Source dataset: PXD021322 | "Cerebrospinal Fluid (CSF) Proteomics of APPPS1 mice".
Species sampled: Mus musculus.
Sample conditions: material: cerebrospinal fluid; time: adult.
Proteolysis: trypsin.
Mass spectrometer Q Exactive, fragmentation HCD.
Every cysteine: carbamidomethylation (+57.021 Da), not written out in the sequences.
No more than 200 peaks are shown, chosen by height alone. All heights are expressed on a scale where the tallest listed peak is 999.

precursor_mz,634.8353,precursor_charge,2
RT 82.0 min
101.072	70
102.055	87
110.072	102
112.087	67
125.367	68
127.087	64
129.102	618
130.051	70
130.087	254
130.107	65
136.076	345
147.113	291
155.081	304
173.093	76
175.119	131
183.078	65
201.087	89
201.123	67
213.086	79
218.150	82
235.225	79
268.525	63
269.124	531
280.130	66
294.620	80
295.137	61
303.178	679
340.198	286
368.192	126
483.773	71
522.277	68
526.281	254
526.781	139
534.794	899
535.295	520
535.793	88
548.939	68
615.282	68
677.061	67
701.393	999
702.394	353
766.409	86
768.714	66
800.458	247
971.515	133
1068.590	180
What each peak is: 101.072 Q immonium, 102.055 a1, 112.087 R-NH3 immonium, 127.087 internal PG-CO, 155.081 internal PG, 173.093 a2, 175.119 y1, 183.078 b2-H2O, 201.087 b2, 269.124 internal PGN, 280.130 b3-H2O, 303.178 y2, 368.192 internal PGNV, 526.281 y10-NH3^2, 526.781 y10-NH3^2 iso1, 534.794 y10^2, 535.295 y10^2 iso1, 535.793 y10^2 iso2, 701.393 y6, 702.394 y6 iso1, 800.458 y7, 971.515 y9, 1068.590 y10
Candidates, best first: {"EAPGNVGLLDQR": 0.99}
Chemical formula: C53H89N17O19; Monoisotopic mass: 1267.6521 Da; Mass error: +3.1 ppm; Matched intensity: 67%; Cleavages seen: 6 of 11; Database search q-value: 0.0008; Protein: Acetylcholinesterase (Ache, P21836); Residues: 197-208; Species: Mus musculus